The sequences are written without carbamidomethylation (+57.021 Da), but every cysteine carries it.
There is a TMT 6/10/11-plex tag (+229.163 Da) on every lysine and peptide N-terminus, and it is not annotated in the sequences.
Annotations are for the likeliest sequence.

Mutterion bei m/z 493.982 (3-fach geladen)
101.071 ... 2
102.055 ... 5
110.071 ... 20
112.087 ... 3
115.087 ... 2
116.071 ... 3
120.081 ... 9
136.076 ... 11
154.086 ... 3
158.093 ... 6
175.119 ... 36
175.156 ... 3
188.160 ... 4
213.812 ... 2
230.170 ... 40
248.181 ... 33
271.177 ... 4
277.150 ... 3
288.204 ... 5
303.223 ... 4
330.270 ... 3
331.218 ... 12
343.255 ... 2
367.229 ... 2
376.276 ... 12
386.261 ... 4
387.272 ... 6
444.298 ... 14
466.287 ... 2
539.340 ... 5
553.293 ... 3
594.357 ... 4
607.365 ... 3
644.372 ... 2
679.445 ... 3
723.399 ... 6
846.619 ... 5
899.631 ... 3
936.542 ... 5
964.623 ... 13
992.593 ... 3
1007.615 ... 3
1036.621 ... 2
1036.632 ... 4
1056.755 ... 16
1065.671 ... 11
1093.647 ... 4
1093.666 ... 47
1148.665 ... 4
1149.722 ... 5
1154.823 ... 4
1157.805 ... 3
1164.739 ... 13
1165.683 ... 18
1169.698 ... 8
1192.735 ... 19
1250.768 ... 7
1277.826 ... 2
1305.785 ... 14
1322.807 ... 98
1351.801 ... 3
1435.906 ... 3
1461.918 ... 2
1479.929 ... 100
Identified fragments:
  102.055 immonium E
  112.087 immonium R-NH3
  136.076 immonium Y
  158.093 y1-NH3+
  175.119 y1+
  230.170 tag ion
  271.177 y2-NH3+
  288.204 y2+
  303.223 a1+
  331.218 b1+
  387.272 y3+
  444.298 b2+
  607.365 b3+
  964.623 b4+
  1036.632 y6+
  1065.671 a5+
  1093.666 b5+
  1149.722 y7+
  1164.739 a6+
  1192.735 b6+
  1479.929 parent+
Putative peptide: TIYKEVIR
Chance of being right: 0.99
Calculated mass: 1478.9226 Da
Measured neutral mass: 1478.924 Da

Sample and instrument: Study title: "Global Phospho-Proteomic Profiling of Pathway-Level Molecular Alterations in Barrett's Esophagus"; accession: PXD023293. This one is from Homo sapiens. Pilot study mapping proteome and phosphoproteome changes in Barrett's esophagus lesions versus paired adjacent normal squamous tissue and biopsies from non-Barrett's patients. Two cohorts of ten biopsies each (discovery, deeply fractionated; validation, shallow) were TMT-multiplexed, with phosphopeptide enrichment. Recorded for this sample: material: esophageal biopsy; multiplexed: Barrett's esophagus, paired adjacent normal and non-Barrett's control biopsies. Cleaved with trypsin. Tandem mass spectra were obtained on Q Exactive HF-X. Fragment m/z values are singly charged equivalents where a charge could be assigned, and as recorded otherwise.